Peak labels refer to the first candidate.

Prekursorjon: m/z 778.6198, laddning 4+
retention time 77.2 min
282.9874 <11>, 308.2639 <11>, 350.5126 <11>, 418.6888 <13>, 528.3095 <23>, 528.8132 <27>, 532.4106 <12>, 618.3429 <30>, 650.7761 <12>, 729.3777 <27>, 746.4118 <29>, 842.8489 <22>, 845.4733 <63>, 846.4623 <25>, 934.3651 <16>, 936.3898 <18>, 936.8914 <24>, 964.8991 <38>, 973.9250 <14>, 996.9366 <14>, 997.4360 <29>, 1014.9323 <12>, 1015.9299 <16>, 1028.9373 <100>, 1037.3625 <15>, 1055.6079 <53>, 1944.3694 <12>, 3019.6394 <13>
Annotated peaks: y10^2 528.3095; y10^2+i 528.8132; y6 618.3429; y7-NH3 729.3777; y7 746.4118; y8 845.4733; b7 934.3651; b15^2 936.3898; b15^2+i 936.8914; b16^2 964.8991; b17^2 1028.9373; y10 1055.6079
Sequences that fit:
#1 [Acetyl]-M[Oxidation]DRQETDTYVRDDSTGQPIVQGVDSLK, high, 90%
Mods: acetylation on the N-terminus and oxidation on M1
Formula: C128H207N37O51S
Calculated monoisotopic mass: 3110.4462 Da
Intensity explained: 65%
Bond coverage: 7 of 26
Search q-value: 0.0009
From protein: peptidylprolyl isomerase (RvY_13580-1, A0A1D1VNC6)
Location: 1-27
Taxon: Ramazzottius varieornatus
Neutral mass: 3110.450 Da

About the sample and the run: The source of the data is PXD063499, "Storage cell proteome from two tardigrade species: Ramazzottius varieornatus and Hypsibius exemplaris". The study covers Ramazzottius varieornatus and Hypsibius exemplaris. Conditions of this sample: material: storage cells; treatment: starved 48 h. Proteins were digested with trypsin. MS2 spectra: HCD, acquired on Orbitrap Exploris 480.